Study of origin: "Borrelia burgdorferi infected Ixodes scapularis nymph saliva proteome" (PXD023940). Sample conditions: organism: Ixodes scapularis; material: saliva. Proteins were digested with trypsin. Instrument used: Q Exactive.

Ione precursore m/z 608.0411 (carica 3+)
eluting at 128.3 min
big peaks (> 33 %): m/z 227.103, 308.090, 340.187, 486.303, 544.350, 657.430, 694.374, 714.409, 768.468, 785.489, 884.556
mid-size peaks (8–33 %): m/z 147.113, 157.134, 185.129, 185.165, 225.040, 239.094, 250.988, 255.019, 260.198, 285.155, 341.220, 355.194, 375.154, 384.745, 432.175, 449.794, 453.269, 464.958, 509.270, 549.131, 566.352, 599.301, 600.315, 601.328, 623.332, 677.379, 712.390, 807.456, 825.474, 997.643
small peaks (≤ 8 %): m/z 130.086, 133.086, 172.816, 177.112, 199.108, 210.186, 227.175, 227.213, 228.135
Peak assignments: y1 = 147.11, y2 = 260.20, y5 = 544.35, y6 = 657.43, y7 = 785.49, y8 = 884.56, y9 = 997.64, b2 = 185.13, b6 = 599.30, b7 = 712.39, b8 = 825.47, y1-NH3 = 130.09, y7-NH3 = 768.47, b4-H2O = 355.19, b7-H2O = 694.37, b8-H2O = 807.46, a2 = 157.13, internal-TP = 199.11, internal-PE = 227.10, internal-IL = 227.18, internal-VQ = 228.14, internal-LGN = 285.16, internal-PEI = 340.19, internal-LVQ = 341.22, internal-PEIL = 453.27, internal-PEILL = 566.35
Best match: IASTPEILLVQLGNLLK
Assignment confidence: very high
Formula: C84H148N20O24 | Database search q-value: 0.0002 | Protein match: Putative trypsin-like serine protease (A0A4D5RKP9) | Position in protein: 407-423 | Precursor neutral mass: 1821.101 Da | Order not fixed by the main ion series: I1-A2, S3-E6, G13-L15